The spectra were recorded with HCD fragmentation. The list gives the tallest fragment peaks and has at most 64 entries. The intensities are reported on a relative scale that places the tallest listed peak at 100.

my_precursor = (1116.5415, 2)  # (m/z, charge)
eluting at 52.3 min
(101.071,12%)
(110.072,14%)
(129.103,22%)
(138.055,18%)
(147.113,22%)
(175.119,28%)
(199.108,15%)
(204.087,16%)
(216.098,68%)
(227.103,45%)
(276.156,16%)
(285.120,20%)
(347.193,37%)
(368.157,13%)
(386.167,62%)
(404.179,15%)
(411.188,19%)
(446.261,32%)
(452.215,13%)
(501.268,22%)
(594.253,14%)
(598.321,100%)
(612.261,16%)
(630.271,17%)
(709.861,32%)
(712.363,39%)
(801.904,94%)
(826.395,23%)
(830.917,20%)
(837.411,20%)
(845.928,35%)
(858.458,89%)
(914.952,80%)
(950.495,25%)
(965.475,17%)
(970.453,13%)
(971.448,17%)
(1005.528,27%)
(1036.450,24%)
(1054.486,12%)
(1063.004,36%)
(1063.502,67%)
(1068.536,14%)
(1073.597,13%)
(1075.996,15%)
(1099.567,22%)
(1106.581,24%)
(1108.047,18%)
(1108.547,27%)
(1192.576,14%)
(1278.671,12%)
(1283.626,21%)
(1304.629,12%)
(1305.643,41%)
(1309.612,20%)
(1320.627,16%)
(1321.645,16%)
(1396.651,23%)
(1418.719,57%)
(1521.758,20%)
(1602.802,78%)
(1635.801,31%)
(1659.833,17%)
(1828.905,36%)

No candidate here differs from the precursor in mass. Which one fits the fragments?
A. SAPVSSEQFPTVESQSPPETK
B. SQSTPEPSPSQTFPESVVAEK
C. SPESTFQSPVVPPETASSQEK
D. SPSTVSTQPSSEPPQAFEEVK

B, peptide SQSTPEPSPSQTFPESVVAEK. Matched b and y ions stand at 1 for A, 17 for B, 2 for C and 2 for D.

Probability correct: 99%
Ion assignments:
y1 +K 147.113
y2 +E 276.156
y3 +A 347.193
y4 +V 446.261
y8 858.458
y9 +F 1005.528
y10 +T 1106.581
y13 +PSQ 1418.719
y13(2+) 709.861
y15 +PS 1602.802
y15(2+) 801.904
y17 +PE 1828.905
y17(2+) 914.952
y18(2+) +T 965.475
b2 +SQ 216.098
b4 +ST 404.179
b6 +PE 630.271
y1-18 129.103
y12-17 1304.629
b3-18 285.120
b4-18 386.167
b6-18 612.261
TP internal 199.108
PE internal 227.103
PEPS internal 411.188
immonium Q 101.071
Likely also present: LSQLEEHLSQLQDNPPQEK/2 at m/z 1117.06, with y4 501.268, y5 598.321, y6 712.363, b7 837.411, b8 950.495, y9 1068.536, b11 1278.671, y11 1283.626, b13 1521.758, b14 1635.801